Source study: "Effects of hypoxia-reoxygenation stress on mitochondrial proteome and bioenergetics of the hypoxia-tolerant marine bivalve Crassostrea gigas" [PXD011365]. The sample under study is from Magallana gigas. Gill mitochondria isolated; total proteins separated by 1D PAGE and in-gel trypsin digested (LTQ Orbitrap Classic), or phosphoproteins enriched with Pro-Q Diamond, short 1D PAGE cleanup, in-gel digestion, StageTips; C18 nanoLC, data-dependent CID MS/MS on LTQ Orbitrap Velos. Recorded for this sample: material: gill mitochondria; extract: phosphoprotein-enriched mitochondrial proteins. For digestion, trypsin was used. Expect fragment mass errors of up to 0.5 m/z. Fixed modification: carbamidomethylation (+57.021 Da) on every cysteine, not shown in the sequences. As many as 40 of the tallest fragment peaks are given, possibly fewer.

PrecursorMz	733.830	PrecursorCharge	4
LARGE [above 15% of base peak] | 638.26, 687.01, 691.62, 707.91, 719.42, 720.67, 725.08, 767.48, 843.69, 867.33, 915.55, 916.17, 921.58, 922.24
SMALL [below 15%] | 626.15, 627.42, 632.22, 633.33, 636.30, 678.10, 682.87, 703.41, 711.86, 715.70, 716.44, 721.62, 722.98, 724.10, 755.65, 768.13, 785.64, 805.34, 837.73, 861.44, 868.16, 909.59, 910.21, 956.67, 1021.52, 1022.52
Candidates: {"AVYADLMKEPEDTDTQTDKDSSSTER": "90%"}
Mods: none
Formula: C119H190N32O52S
Backbone bonds with an ion: 7 of 25
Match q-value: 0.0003
Protein: Beta-1,3-glucosyltransferase (CGI_10015286, K1PGU3)
Position in protein: 463-488
Species: Magallana gigas
Observed mass: 2931.291 Da
Order not fixed by the main ion series: A1-V2, A4-D5, M7-E9, P10-T15, Q16-D18, K19-R26
Fragment assignments:
627.42	y11^2
633.33	b6
638.26	y17^3
785.64	b21^3 or y14^2
805.34	y21^3
867.33	y23^3
909.59	y8
921.58	y24^3
956.67	y17^2
1021.52	b9
1022.52	b9 isotope